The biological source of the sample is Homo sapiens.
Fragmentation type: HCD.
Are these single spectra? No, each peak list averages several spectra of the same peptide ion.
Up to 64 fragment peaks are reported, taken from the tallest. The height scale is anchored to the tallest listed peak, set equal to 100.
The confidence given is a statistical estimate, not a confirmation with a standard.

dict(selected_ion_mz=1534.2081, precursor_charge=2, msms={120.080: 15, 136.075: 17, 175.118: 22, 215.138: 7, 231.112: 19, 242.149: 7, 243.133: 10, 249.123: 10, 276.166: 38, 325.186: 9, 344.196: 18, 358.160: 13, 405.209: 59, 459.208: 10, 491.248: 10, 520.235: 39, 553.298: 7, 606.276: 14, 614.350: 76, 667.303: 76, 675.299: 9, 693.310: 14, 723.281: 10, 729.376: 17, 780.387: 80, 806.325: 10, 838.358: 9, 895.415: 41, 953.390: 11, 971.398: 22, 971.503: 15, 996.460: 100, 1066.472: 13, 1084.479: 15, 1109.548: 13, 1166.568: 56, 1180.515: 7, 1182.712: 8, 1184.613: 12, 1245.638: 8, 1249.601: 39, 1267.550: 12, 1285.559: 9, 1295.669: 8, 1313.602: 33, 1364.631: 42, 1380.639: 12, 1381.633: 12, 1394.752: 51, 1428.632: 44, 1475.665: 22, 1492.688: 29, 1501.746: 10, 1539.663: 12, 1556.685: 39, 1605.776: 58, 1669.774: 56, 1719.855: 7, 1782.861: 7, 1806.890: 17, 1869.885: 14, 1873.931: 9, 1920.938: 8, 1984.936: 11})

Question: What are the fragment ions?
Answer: y1 = 175.12, y2 = 276.17, y3 = 405.21, y4 = 520.24, y5 = 667.30, y6 = 780.39, y7 = 895.42, y8 = 996.46, y9 = 1109.55, y10 = 1166.57, y11 = 1313.60, y12 = 1428.63, y13 = 1556.69, y14 = 1669.77, y15 = 1782.86, y16 = 1869.89, b2 = 249.12, b4 = 491.25, b5 = 606.28, b6 = 693.31, b8 = 971.40, b9 = 1084.48, b11 = 1285.56, y11-CH4SO = 1249.60, y12-CH4SO = 1364.63, y13-CH4SO = 1492.69, y13-NH3 = 1539.66, y14-CH4SO = 1605.78, b2-H2O = 231.11, b3-H2O = 344.20, b6-H2O = 675.30, b7-H2O = 838.36, b8-H2O = 953.39, b9-H2O = 1066.47, b10-H2O = 1180.52, b11-H2O = 1267.55, b12-H2O = 1380.64, internal TL = 215.14, internal LQ = 242.15, internal LE = 243.13, internal LED = 358.16, internal TLED = 459.21, Imm-F = 120.08, Imm-Y = 136.08, b12-H2O M+1 = 1381.63

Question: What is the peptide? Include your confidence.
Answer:
#1 FTLEDSYDLNSILQDM[+15.9949]GITDIFDETR - 99%

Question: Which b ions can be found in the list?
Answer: b2, b4, b5, b6, b8, b9 and b11.

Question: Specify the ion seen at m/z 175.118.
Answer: Identity of m/z 175.118: y1 - the last residue (R), charge 1+.

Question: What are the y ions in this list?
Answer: y1, y2, y3, y4, y5, y6, y7, y8, y9, y10, y11, y12, y13, y14, y15 and y16.